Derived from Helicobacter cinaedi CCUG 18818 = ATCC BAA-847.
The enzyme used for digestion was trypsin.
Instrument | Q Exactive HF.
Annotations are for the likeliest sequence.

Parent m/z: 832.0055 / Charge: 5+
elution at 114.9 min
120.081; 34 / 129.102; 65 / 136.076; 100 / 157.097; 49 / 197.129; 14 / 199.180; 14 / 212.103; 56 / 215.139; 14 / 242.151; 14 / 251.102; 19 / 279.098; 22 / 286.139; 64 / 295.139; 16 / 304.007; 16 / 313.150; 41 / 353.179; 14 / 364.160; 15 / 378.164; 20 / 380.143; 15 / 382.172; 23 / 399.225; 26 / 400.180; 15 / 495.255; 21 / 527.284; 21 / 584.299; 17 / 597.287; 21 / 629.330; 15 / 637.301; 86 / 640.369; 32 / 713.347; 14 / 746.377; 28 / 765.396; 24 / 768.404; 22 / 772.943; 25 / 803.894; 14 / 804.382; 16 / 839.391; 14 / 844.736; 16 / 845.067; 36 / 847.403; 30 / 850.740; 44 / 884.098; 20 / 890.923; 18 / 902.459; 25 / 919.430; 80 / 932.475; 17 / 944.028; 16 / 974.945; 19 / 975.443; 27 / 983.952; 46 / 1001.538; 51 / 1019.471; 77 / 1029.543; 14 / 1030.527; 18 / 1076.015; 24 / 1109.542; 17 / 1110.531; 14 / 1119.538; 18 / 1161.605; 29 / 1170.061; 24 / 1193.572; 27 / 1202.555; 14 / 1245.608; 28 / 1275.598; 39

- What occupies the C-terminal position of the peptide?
  K, lysine.

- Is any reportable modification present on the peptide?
  Modifications to report: none.

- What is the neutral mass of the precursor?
  From (m/z − 1.00728) × 5 we get 4154.991 Da.

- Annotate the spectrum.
  y5 (637.30) | y6 +K (765.40) | y7 +H (902.46) | y8 +Q (1030.53) | y9 +Y (1193.57) | y9^2+ (597.29) | y12^2+ +ANL (746.38) | y13^2+ +D (803.89) | y14^2+ +S (847.40) | y15^2+ +S (890.92) | y16^2+ +G (919.43) | y17^2+ +E (983.95) | y18^2+ +A (1019.47) | y19^2+ +L (1076.02) | y20^2+ +S (1119.54) | y21^2+ +T (1170.06) | y23^2+ +PN (1275.60) | y23^3+ (850.74) | b2 +GV (157.10) | b3 +E (286.14) | b4 +I (399.23) | b5 +Q (527.28) | b6 +I (640.37) | b9 +QNF (1029.54) | b11 +TD (1245.61) | y17-H2O^2+ (974.95) | y17-NH3^2+ (975.44) | y20-H2O^2+ (1110.53) | a2 (129.10) | a9 (1001.54) | internal VP (197.13) | internal PN (212.10) | internal IQ (242.15) | internal DY-CO (251.10) | internal DY (279.10) | internal PNT-H2O (295.14) | internal PNT (313.15) | internal DYV (378.16) | internal TDY (380.14) | F immonium (120.08) | Y immonium (136.08)

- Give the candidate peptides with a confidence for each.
  GVEIQIQNFTDYVVPNTSLAEGSSDANLYQHKPFMDK - 99%

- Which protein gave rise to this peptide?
  Lipoprotein (HCBAA847_2157, A0AAI8QI34), residues 62 to 98.

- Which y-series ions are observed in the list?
  y5, y6, y7, y8, y9, y12, y13, y14, y15, y16, y17, y18, y19, y20, y21 and y23.

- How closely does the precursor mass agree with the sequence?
  Expected m/z 832.0052; deviation +0.4 ppm.

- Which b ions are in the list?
  b2, b3, b4, b5, b6, b9 and b11.